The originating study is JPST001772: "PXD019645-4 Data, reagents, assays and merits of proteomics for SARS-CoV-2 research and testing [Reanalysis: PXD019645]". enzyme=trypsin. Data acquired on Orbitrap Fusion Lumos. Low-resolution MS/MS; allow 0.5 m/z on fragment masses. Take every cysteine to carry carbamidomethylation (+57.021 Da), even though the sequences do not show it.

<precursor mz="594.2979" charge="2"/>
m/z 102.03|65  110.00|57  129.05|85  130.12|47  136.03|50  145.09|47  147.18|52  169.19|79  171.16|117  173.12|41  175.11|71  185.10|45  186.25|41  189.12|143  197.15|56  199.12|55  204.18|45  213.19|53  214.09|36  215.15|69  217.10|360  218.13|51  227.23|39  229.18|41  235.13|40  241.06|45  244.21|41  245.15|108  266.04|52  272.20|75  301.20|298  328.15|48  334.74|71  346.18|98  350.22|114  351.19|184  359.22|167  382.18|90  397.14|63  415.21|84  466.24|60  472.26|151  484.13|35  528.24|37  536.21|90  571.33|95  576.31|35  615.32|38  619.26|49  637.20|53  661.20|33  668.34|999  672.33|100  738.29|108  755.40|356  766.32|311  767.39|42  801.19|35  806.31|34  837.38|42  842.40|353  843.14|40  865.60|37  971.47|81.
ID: TDESSPVLSPR
Confidence: 99%
Mods: none | Calculated monoisotopic mass: 1186.5830 Da | Precursor error: -1.5 ppm | Observed mass: 1186.581 Da | Residues the ladder does not order: T1-D2
Fragment annotation:
  175.11 y(1)
  189.12 a(2)
  199.12 b(2)-18
  217.10 b(2)
  272.20 y(2)
  328.15 b(3)-18
  334.74 y(6)(2+)
  346.18 b(3)
  359.22 y(3)
  415.21 b(4)-18
  472.26 y(4)
  571.33 y(5)
  668.34 y(6)
  738.29 y(7)-17
  755.40 y(7)
  842.40 y(8)
  971.47 y(9)